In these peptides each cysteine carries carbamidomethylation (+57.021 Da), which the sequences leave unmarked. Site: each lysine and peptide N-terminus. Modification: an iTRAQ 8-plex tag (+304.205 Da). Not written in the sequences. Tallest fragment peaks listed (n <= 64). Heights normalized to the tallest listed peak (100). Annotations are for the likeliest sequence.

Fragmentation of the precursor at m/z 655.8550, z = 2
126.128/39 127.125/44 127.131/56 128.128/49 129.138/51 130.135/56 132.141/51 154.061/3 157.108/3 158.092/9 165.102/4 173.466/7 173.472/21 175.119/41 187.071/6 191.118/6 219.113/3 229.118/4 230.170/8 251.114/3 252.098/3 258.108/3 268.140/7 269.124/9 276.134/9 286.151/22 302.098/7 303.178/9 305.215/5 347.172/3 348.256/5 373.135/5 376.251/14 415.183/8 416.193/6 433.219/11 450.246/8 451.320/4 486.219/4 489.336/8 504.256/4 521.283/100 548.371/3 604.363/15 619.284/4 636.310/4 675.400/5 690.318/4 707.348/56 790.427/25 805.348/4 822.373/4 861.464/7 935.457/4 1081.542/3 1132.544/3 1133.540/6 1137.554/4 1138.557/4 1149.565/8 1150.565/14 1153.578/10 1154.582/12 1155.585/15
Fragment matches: 157.108 [y1-H2O], 158.092 [y1-NH3], 175.119 [y1], 258.108 [ADA internal], 286.151 [y2-NH3], 302.098 [DAD internal], 303.178 [y2], 305.215 [cleaved tag], 347.172 [AFQ internal], 348.256 [a1], 373.135 [DADA internal], 376.251 [b1], 415.183 [LDAD internal], 433.219 [y3-NH3], 450.246 [y3], 489.336 [b2], 504.256 [y4-NH3], 521.283 [y4], 604.363 [b3], 619.284 [y5-NH3], 636.310 [y5], 675.400 [b4], 690.318 [y6-NH3], 707.348 [y6], 790.427 [b5], 805.348 [y7-NH3], 822.373 [y7], 861.464 [b6], 935.457 [y8]
Candidate: ALDADAFQR
P(correct): 99%
Monoisotopic mass: 1309.6933 Da
Intensity explained: 43%
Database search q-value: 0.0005
Residues whose order the peaks leave open: none

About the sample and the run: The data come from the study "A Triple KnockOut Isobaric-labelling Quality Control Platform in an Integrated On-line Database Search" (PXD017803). The sample comes from Saccharomyces cerevisiae. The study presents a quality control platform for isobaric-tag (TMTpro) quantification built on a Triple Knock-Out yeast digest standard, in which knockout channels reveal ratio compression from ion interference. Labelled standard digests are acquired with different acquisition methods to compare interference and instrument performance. The protease here was trypsin. Ion dissociation was performed by HCD.